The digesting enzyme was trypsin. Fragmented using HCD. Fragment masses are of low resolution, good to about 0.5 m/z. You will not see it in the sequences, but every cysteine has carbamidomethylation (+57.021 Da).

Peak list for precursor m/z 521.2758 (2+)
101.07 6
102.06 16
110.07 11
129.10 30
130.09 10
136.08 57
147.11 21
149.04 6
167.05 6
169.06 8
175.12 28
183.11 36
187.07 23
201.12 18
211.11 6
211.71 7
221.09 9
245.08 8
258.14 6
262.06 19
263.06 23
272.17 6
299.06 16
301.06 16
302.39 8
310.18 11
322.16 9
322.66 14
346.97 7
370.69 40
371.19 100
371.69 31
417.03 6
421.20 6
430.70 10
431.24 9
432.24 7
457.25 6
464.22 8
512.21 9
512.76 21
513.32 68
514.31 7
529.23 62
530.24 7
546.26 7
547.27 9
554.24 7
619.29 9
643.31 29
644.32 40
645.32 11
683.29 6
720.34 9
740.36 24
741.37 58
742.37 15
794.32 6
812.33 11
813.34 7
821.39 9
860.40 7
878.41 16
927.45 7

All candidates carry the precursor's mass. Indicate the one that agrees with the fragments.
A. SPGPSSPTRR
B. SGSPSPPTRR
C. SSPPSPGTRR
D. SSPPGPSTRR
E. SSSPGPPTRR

E

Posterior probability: 0.95
Matched peaks:
a2: 147.11
y1 or b2: 175.12
b3: 262.06
b6: 513.32
b6 M+1: 514.31
y4: 529.23
y4 M+1: 530.24